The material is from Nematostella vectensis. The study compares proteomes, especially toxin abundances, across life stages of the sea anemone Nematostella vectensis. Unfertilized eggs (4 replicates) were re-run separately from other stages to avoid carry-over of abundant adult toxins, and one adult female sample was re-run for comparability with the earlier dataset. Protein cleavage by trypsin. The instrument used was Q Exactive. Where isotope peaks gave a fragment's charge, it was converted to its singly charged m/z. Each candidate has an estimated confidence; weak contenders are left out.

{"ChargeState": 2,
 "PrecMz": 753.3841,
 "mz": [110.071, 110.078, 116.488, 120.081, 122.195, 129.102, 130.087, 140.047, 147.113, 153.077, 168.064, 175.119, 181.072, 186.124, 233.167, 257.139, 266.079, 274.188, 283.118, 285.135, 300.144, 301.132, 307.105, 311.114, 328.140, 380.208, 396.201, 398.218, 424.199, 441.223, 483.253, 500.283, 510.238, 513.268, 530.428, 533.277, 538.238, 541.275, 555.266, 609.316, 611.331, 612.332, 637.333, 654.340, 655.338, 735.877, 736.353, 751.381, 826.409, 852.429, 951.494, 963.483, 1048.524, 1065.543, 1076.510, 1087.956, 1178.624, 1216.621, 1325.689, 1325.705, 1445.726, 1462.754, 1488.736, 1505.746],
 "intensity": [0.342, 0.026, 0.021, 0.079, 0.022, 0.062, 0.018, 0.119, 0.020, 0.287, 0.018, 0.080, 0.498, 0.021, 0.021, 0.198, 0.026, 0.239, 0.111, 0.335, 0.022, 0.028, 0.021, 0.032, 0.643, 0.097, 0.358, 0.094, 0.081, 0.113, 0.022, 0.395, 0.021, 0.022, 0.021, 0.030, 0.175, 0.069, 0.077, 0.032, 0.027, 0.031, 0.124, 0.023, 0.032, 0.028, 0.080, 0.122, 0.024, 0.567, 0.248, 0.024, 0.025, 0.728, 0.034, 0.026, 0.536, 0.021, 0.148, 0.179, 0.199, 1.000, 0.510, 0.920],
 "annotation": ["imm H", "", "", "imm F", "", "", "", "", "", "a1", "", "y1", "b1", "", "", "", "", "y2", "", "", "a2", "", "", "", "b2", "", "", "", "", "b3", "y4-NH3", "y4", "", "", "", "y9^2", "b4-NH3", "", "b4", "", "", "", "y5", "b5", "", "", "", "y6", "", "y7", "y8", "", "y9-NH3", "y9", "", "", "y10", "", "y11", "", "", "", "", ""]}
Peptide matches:
1. (carb)-HFINVTNHPEVR, probability 80%
2. none of these, probability 20%
Observed mass: 1504.754 Da